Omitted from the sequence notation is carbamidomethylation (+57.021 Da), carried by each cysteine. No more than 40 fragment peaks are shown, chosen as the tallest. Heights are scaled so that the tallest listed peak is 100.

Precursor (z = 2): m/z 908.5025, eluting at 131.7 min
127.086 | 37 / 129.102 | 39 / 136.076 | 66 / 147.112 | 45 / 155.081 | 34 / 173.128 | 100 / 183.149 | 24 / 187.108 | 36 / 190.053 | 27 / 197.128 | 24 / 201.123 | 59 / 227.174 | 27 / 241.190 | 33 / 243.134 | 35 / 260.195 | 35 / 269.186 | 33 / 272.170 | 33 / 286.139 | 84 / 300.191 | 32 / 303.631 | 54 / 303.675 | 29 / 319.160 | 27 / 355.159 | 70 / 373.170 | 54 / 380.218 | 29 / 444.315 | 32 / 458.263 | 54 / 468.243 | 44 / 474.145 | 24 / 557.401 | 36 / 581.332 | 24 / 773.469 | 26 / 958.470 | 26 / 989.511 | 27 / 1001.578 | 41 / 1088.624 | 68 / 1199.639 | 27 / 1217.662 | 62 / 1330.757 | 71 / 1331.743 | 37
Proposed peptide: SLDGLLESDLTDLAILK
Certainty: very high, 99%
Mods: none
Chemical formula: C80H138N18O29
Calculated mass: 1814.9877 Da
Precursor mass error: +1.5 ppm
Share of listed intensity explained: 59%
Bond coverage: 11 of 16
From protein: FAD-dependent oxidoreductase domain-containing protein 2 (FOXRED2, Q8IWF2)
Precursor neutral mass: 1814.990 Da
Stretches of unproven order: S1-L2, D3-G4, D9-L10, T11-D12, A14-I15
Ions assigned: 129.102 -> y1-H2O, 147.112 -> y1, 173.128 -> a2, 201.123 -> b2, 227.174 -> internal LL, 243.134 -> internal LE, 260.195 -> y2, 286.139 -> internal LDG, 355.159 -> b4-H2O, 373.170 -> b4, 444.315 -> y4, 468.243 -> b5-H2O, 557.401 -> y5, 581.332 -> b6-H2O, 773.469 -> y7, 1001.578 -> y9, 1088.624 -> y10, 1199.639 -> y11-H2O, 1217.662 -> y11, 1330.757 -> y12

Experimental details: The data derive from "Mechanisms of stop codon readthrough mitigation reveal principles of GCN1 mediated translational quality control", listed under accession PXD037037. The study's record names Caenorhabditis elegans and Homo sapiens. Proteins were subjected to digestion with trypsin. Tandem mass spectra were obtained on Q Exactive HF by means of HCD fragmentation.